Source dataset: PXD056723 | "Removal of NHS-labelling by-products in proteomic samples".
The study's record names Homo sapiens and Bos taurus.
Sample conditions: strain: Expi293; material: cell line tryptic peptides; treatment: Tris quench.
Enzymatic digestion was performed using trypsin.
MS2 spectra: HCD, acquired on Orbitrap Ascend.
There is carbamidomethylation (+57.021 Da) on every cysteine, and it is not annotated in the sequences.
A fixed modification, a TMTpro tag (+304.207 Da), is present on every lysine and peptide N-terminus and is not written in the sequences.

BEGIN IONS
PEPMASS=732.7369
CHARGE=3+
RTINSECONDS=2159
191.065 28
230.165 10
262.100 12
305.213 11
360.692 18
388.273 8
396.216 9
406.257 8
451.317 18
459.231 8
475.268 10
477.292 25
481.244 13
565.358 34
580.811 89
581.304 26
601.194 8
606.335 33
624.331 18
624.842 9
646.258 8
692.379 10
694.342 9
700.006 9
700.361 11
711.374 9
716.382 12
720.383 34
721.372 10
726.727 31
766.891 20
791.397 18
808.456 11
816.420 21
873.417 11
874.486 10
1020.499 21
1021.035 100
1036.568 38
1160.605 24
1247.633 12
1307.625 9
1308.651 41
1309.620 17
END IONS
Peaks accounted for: 580.81: b(8)(2+), 1036.57: y(7), 565.36: y(2), 726.73: precursor-18(3+), 1160.61: b(8), 816.42: b(13)(2+), 766.89: b(12)(2+), 451.32: y(1), 624.33: b(9)(2+), 1247.63: b(9), 716.38: b(11)(2+), 305.21: whole tag, 874.49: b(5)-17
Suggested sequence: LRESTPGDSPSTVNK, probable
Chemical formula: C81[13C]14H160N22[15N]4O32
Mass error: -7.0 ppm
Species: Homo sapiens
Observed mass: 2195.189 Da
Order taken from the database: L1-D8, P10-S11